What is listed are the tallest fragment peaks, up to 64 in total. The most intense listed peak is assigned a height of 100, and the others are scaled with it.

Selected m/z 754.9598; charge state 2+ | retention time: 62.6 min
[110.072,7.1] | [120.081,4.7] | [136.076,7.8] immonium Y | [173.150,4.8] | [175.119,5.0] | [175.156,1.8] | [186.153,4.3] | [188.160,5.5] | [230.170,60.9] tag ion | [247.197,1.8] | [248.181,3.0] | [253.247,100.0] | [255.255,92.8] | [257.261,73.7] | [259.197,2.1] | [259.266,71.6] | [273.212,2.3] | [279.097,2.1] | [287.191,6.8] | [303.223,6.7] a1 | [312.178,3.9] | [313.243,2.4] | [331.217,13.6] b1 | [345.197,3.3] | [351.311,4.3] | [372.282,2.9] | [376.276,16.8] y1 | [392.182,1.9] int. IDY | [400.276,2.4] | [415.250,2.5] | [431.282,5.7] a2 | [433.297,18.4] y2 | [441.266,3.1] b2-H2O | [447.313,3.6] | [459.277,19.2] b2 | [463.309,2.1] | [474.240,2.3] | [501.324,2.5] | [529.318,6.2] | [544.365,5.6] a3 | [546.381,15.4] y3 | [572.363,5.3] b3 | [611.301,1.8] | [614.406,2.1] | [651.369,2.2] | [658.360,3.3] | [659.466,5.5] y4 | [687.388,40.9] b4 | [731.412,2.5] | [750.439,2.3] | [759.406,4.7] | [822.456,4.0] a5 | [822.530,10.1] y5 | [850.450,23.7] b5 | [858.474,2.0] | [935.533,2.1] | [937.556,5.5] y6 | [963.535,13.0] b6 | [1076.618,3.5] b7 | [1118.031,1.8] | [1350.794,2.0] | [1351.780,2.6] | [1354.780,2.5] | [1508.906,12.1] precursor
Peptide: [+229.1629]-TQIDYILGK[+229.1629], 0.99
Modifications: a TMT 6/10/11-plex tag on the N-terminus and a TMT 6/10/11-plex tag on K9
Formula: C64[13C]8H119N13[15N]2O19
Theoretical neutral mass: 1507.9016 Da
Intensity explained: 39%
Cleavages seen: 8 of 8
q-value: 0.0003
Observed mass: 1507.905 Da

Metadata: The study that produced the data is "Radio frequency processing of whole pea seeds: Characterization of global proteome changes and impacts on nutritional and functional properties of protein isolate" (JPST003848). The sample originates from Lathyrus oleraceus subsp. oleraceus. Experimental condition: material: seed protein isolate. Peptides were produced with trypsin as the protease. Acquisition instrument: Q Exactive.